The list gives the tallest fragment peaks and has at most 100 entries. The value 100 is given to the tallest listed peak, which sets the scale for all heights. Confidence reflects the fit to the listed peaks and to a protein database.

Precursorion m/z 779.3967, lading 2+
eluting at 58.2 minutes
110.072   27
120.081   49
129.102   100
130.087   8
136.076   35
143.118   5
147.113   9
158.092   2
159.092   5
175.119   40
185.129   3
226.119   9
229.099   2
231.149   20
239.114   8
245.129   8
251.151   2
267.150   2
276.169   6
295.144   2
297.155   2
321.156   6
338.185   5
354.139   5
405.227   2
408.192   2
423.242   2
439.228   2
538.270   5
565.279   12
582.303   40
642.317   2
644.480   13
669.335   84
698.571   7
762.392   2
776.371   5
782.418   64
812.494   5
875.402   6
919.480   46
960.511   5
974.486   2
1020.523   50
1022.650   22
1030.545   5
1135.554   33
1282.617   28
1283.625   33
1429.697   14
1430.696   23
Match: KFFDTHLSPFYR, probability 0.99
PTMs: none
Formula: C76H104N18O18
Matched intensity: 73%
Bond coverage: 10 of 11
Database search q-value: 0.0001
Measured neutral mass: 1556.779 Da
Order taken from the database: P9-F10
Fragment annotation: y(5) at 669.335 | y(6) at 782.418 | y(8) at 1020.523 | imm F at 120.081 | y(7) at 919.480 | y(4) at 582.303 | y(1) at 175.119 | imm Y at 136.076 | y(10) 13C at 1283.625 | y(9) at 1135.554 | y(10) at 1282.617 | imm H at 110.072 | y(11) 13C at 1430.696 | y(11) at 1429.697 | y(4)-NH3 at 565.279 | TH internal at 239.114 | PF internal at 245.129 | y(2)-NH3 at 321.156 | b(2) at 276.169 | b(6) at 776.371 | DTH internal at 354.139 | y(2) at 338.185 | b(4) at 538.270 | y(1)-NH3 at 158.092 | PFY internal at 408.192 | b(3)-H2O at 405.227 | HL internal at 251.151 | b(3) at 423.242 | FF-CO internal at 267.150 | THLS internal at 439.228 | FF internal at 295.144

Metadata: The biological source of the sample is Arabidopsis thaliana. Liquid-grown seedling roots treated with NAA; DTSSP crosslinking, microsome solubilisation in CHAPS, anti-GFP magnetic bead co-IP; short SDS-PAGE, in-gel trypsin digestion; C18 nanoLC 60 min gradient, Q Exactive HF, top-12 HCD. Cleaved with trypsin.